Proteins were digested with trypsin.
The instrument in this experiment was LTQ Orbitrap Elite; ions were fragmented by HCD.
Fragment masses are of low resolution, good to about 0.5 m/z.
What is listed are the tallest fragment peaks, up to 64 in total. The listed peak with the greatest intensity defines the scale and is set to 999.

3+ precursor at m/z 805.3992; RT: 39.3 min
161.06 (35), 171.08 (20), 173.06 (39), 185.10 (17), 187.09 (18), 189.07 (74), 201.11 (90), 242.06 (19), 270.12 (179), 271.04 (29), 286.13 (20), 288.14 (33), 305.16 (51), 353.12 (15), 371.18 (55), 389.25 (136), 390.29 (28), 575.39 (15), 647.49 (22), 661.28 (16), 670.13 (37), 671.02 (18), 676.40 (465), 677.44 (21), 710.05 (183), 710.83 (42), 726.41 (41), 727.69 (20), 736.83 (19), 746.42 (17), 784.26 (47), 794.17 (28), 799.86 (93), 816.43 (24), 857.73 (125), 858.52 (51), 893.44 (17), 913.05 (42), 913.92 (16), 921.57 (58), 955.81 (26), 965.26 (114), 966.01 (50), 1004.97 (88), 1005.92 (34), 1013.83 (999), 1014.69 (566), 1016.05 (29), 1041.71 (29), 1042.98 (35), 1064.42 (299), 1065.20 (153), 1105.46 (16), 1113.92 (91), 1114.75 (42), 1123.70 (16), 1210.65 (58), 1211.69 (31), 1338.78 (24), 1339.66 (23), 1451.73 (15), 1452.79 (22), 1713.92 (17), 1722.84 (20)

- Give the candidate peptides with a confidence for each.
  STVTPSQFDLQSTEFVRADSAK
Estimated confidence: 99%

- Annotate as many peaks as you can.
  161.06 a2, 189.07 b2, 201.11 y2-NH3, 270.12 b3-H2O, 305.16 y3, 371.18 b4-H2O, 389.25 b4, 390.29 b4 isotope, 647.49 y6, 676.40 y18^3, 710.05 y19^3, 726.41 y13^2, 746.42 y7, 784.26 y14^2, 857.73 y15^2, 921.57 y16^2, 965.26 y17^2, 1004.97 y18-NH3^2 or y18-H2O^2, 1013.83 y18^2, 1064.42 y19^2, 1113.92 y20^2, 1210.65 y11, 1211.69 y11 isotope, 1338.78 y12, 1339.66 y12 isotope, 1451.73 y13, 1713.92 y15

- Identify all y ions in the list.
  y3, y6, y7, y11, y12, y13, y14, y15, y16, y17, y18, y19 and y20.

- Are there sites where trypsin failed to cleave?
  Cleavage was missed after R17, for a total of 1.